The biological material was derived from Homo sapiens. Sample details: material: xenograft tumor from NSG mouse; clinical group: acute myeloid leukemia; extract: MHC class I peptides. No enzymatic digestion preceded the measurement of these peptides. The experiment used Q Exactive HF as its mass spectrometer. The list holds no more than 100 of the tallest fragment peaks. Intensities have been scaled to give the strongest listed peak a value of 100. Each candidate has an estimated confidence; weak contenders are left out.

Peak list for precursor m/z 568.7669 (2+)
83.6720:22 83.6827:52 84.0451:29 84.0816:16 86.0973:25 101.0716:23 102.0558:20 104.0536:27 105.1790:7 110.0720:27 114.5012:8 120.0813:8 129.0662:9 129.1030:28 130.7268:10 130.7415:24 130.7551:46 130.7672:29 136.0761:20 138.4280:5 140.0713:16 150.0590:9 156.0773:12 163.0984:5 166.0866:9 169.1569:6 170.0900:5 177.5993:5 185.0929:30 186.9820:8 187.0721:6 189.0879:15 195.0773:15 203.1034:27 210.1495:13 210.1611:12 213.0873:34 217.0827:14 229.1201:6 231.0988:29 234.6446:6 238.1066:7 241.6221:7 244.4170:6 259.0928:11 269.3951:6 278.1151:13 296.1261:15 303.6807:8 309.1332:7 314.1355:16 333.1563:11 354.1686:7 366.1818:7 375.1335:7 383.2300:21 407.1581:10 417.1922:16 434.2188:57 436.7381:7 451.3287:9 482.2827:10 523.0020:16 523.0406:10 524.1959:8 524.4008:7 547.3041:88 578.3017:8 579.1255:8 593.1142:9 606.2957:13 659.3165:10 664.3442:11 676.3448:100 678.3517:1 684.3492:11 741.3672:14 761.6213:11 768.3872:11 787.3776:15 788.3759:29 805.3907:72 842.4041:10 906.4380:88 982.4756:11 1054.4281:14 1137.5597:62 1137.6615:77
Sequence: ETTEEIRQM
Assignment confidence: confident
Elemental formula: C45H77N13O19S | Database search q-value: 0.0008 | Measured neutral mass: 1135.519 Da
Labelled peaks: y5 = 676.3448 | y4 = 547.3041 | y7 = 906.4380 | y6 = 805.3907 | y3 = 434.2188 | b2-H2O = 213.0873 | b2 = 231.0988 | immonium E-H2O = 84.0451 | a2 = 203.1034 | immonium M = 104.0536 | immonium L/I = 86.0973 | immonium Q = 101.0716 | a1 = 102.0558 | y3-NH3 = 417.1922 | b3-H2O = 314.1355 | y6-H2O = 787.3776 | y2 = 278.1151 | int. EE = 259.0928 | y5-NH3 = 659.3165 | y1 = 150.0590